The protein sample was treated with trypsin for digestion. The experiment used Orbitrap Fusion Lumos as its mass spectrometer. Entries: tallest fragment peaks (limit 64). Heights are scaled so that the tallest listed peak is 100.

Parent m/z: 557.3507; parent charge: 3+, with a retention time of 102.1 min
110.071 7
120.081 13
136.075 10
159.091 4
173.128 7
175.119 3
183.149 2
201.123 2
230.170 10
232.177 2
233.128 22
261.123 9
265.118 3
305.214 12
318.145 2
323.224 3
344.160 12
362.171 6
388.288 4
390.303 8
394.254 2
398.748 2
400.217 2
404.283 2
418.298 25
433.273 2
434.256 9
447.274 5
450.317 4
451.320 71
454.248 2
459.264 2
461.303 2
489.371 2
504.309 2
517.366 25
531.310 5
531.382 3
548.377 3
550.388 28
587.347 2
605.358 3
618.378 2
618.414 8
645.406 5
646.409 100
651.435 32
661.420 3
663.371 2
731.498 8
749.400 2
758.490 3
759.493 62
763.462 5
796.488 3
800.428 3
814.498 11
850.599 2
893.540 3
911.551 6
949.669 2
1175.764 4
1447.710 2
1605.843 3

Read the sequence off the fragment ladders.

The precursor, m/z 557.3507 with charge state 3+, has neutral mass 1669.030 Da.

y ladder (C-terminus first), start = water + proton (19.018):
y1 451.320: +432.302 = K(+304.21)
y2 550.388: +99.068 = V
y3 651.435: +101.047 = T
y4 814.498: +163.063 = Y
y5 911.551: +97.053 = P
MH+ exceeds the last y ion by 758.49, corresponding to a gap of unknown composition

b-ion ladder, read starting at the N-terminus, from a single proton (1.007):
b1 418.298: +417.291 = L/I with the terminal +304.21
b2 517.366: +99.068 = V
b3 646.409: +129.043 = E
b4 759.493: +113.084 = L/I

The peptide assignment is (tmtpro)-LVELPYTVK(tmtpro), for which the calculated mass is 1669.031 Da. The masses do not tell L from I, so that choice is not read from the ladders.

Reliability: 99%
Peak annotations:
- immonium Y, 136.075
- internal-TV-CO, 173.128
- internal-TV, 201.123
- internal-PY-CO, 233.128
- internal-PY, 261.123
- internal-YT, 265.118
- whole tag, 305.214
- internal-PYT-H2O, 344.160
- internal-PYT, 362.171
- a1, 390.303
- y4-H2O(2+), 398.748
- b1, 418.298
- y5-H2O(2+), 447.274
- y1, 451.320
- a2, 489.371
- y6-NH3(2+), 504.309
- b2, 517.366
- y2, 550.388
- a3, 618.414
- b3, 646.409
- y3, 651.435
- a4, 731.498
- b4, 759.493
- y4-H2O, 796.488
- y4, 814.498
- y5-H2O, 893.540
- y5, 911.551